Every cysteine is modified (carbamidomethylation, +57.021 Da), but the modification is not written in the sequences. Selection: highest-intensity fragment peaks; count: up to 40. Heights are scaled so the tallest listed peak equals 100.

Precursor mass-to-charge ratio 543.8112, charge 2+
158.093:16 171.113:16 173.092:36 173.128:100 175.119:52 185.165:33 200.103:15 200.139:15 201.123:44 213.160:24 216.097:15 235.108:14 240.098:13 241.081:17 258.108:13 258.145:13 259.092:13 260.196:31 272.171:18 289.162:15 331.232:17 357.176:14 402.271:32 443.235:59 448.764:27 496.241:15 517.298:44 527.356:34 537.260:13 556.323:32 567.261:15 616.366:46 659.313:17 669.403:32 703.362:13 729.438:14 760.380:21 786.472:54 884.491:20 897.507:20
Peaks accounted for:
260.196	y2 +LK
331.232	y3 +A
402.271	y4 +A
517.298	y5 +D
616.366	y6 +V
786.472	y8 +GI
173.092	b2 +TA
897.507	y9-NH3
448.764	y9-H2O++
258.108	internal-DAA
357.176	internal-VDAA
Putative peptide: TAQGIVDAALK
Confidence: high, 99%
Next best: -
PTMs: none
Error: -0.2 ppm
Share of listed intensity explained: 32%
Stretches of unproven order: T1-A2, G4-I5, L10-K11

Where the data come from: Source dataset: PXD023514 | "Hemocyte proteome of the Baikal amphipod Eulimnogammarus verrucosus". Descriptive proteome of circulating hemocytes from the Lake Baikal endemic amphipod Eulimnogammarus verrucosus, to catalogue hemocyte proteins including immune-related ones. Two protein extracts were prepared, one with and one without SDS to improve membrane protein recovery, each measured in three technical replicates. Hemocyte protein extracted in Tris buffer with PMSF and protease inhibitors (with or without 0.2% SDS), TCA/acetone precipitation, trypsin digestion, ZipTip desalting, 120 min LC gradient on Q Exactive Orbitrap. Recorded for this sample: organism: Eulimnogammarus verrucosus; material: hemocytes. Digestion of the proteins employed trypsin. Tandem mass spectra were obtained on Q Exactive.